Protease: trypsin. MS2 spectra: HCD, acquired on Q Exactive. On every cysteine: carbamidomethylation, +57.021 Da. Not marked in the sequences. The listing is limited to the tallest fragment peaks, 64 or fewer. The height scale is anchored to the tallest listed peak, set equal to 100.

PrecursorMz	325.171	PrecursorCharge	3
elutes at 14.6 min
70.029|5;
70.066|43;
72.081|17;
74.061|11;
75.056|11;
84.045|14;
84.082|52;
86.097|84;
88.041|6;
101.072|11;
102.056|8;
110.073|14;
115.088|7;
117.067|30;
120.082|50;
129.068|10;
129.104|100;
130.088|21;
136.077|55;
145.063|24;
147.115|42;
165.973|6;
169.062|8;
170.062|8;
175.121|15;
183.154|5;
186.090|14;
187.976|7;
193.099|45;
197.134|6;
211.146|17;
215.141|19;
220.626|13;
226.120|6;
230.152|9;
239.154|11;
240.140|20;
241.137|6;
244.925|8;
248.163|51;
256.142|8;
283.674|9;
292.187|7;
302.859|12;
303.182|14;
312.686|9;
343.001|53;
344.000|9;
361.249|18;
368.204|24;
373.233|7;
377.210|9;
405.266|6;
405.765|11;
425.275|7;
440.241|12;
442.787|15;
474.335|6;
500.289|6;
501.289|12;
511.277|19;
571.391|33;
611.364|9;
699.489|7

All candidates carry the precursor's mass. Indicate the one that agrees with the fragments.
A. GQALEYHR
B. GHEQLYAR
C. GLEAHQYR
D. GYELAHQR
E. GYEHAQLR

The peptide is GYELAHQR (D).

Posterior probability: 0.99
Explained peaks: 175.121 is y1 | 303.182 is y2 | 440.241 is y3 | 220.626 is y3^2 | 511.277 is y4 | 256.142 is y4^2 | 312.686 is y5^2 | 377.210 is y6^2 | 368.204 is y6-H2O^2 | 193.099 is a2 | 84.045 is imm(E-H2O) | 86.097 is imm(L/I) | 101.072 is imm(Q) | 102.056 is imm(E) | 110.073 is imm(H) | 136.077 is imm(Y)